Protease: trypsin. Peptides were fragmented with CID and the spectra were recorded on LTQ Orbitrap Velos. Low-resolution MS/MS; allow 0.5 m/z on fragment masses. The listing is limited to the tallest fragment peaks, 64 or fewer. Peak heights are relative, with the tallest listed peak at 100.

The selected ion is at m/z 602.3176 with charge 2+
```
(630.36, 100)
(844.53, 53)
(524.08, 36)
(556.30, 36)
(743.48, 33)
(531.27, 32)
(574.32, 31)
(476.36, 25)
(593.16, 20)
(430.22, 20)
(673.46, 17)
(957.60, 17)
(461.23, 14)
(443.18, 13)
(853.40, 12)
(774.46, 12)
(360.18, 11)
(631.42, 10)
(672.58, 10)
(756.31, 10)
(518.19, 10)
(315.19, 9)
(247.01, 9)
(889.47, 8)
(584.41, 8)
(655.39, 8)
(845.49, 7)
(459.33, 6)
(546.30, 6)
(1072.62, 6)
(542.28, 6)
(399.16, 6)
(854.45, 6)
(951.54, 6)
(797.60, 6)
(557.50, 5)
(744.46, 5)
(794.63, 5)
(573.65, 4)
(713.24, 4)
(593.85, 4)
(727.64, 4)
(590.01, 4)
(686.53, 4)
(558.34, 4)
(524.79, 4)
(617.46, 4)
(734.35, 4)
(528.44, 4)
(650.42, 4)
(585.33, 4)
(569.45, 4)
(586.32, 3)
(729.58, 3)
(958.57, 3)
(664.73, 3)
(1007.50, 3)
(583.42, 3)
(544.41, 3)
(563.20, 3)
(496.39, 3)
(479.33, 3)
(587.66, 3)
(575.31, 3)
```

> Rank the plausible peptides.
MDITIVTDPAK (prob. 99%)

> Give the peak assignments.
247.01,b2
315.19,y3
360.18,b3
430.22,y4
443.18,b4-18
461.23,b4
479.33,y9^2
531.27,y5
546.30,a5
556.30,b5-18
557.50,b5-18 iso1
574.32,b5
575.31,b5 iso1
593.16,precursor-18^2
630.36,y6
631.42,y6 iso1
655.39,b6-18
673.46,b6
743.48,y7
744.46,y7 iso1
774.46,b7
844.53,y8
845.49,y8 iso1
889.47,b8
957.60,y9
1072.62,y10

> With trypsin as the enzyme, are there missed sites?
No missed cleavages.